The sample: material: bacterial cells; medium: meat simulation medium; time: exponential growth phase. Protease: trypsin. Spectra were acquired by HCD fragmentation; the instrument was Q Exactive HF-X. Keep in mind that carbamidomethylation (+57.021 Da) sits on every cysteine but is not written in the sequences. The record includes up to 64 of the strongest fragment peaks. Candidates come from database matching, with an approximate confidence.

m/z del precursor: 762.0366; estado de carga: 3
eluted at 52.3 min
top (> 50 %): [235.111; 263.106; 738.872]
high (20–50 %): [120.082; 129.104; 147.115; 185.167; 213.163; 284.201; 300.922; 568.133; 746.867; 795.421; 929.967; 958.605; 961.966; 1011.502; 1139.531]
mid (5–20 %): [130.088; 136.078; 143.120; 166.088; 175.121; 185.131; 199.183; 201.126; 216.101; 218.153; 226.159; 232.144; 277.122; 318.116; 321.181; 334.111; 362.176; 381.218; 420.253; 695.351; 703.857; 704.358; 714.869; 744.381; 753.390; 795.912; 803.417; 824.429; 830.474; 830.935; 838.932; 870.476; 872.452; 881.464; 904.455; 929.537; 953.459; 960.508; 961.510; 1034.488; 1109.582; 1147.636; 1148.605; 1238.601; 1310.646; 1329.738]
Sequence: DFVDM[+15.9949]ALPEDRPEMLQYAK [70%]; DFVDMALPEDRPEM[+15.9949]LQYAK [30%]
Protein: 2-succinyl-5-enolpyruvyl-6-hydroxy-3-cyclohexene-1-carboxylate synthase (menD, A0A1D2LSD9)
Location: 133-151
Peak labels, assuming the first: [(147.12, "y1"), (218.15, "y2"), (381.22, "y3"), (738.87, "y12^2"), (795.42, "y13^2"), (830.94, "y14^2"), (904.46, "y15^2"), (961.97, "y16^2"), (1011.50, "y17^2"), (263.11, "b2"), (362.18, "b3"), (129.10, "y1-H2O"), (130.09, "y1-NH3"), (201.13, "y2-NH3"), (872.45, "y15-CH4SO^2"), (929.97, "y16-CH4SO^2"), (953.46, "y16-NH3^2"), (235.11, "a2"), (185.13, "internal AL"), (334.11, "internal DM[+15.9949]A"), (120.08, "immonium F"), (136.08, "immonium Y")]